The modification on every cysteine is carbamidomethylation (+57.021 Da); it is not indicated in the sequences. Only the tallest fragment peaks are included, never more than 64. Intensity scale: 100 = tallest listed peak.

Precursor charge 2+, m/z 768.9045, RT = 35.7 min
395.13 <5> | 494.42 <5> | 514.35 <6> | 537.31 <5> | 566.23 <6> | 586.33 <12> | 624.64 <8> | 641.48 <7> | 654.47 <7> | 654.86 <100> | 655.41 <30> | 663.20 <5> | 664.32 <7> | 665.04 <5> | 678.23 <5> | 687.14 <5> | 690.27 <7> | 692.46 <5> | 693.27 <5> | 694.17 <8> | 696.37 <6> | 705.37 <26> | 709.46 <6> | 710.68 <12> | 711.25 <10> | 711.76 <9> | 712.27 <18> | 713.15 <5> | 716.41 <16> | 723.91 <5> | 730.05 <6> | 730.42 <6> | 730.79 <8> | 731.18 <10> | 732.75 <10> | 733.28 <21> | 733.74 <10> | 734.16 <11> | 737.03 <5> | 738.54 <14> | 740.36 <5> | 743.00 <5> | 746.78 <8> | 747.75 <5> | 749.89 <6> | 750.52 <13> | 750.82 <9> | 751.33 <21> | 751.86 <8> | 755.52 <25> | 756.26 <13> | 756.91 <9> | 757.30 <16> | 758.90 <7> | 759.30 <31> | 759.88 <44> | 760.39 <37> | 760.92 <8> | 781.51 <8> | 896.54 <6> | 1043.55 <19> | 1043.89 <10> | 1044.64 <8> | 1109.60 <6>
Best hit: IDHKFDLMYAKR 0.99
PTMs: none | Molecular formula: C70H109N19O18S | Theoretical neutral mass: 1535.7919 Da | Precursor mass error: +1.7 ppm | Matched intensity: 28% | Bonds covered: 6 of 11 | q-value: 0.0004
Marked peaks:
494.42  b4
537.31  y4
586.33  y9++
641.48  b5
654.86  y10++
756.26  b6
759.88  precursor-H2O++
781.51  y6
896.54  y7
1043.55  y8

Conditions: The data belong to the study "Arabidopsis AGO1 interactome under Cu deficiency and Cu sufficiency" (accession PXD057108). The biological source of the sample is Arabidopsis thaliana. The study searches for proteins interacting with ARGONAUTE 1 (AGO1) in Arabidopsis seedlings grown under copper deficiency or copper sufficiency. Twin-Strep-tagged AGO1 complexes from independent transgenic lines were affinity purified and identified by tandem MS, with a TST-GFP line as a control for nonspecific binding. Sample conditions: strain: Col-0; material: seedlings; time: 12 days growth; extract: Strep-Tactin affinity purification of TST-AGO1 complexes. The enzyme used for digestion was trypsin. The instrument was Orbitrap Fusion, and the fragmentation method was CID. Expect fragment mass errors of up to 0.5 m/z.